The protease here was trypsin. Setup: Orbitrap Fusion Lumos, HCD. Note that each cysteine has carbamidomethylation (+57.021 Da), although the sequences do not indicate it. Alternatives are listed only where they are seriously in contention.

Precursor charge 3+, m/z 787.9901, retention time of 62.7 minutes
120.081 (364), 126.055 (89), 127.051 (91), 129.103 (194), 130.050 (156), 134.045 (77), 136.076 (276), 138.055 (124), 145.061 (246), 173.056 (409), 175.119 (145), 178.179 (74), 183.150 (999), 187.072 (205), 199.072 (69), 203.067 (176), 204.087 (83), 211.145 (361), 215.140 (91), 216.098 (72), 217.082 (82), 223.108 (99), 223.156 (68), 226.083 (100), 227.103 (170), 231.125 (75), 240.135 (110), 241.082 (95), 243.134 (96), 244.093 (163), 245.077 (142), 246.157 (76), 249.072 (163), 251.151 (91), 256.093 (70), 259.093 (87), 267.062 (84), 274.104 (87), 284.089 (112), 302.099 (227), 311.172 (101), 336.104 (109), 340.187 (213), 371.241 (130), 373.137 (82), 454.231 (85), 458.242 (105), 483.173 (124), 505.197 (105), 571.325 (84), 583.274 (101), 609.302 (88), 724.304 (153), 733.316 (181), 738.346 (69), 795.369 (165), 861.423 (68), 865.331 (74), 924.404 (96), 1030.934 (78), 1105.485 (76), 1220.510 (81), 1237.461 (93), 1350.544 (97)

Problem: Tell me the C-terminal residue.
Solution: Aspartate, D.

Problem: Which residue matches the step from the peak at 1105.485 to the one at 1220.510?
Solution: The match is aspartate (D): gap 115.025, residue mass 115.027.

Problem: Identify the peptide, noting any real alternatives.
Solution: DGEPIENEEEDDEKHIFSDD
Est. probability: 0.99

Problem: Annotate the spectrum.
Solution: y1 134.045 | y2 249.072 | y3 336.104 | y4 483.173 | y6 733.316 | y9 1105.485 | y10 1220.510 | y17++ 1030.934 | b2 173.056 | b3 302.099 | b3-H2O 284.089 | a2 145.061 | a3 274.104 | internal EPI 340.187 | internal ENE 373.137 | internal PIEN 454.231 | internal PIENE 583.274 | immonium F 120.081

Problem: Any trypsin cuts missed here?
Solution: Missed after K14; count 1.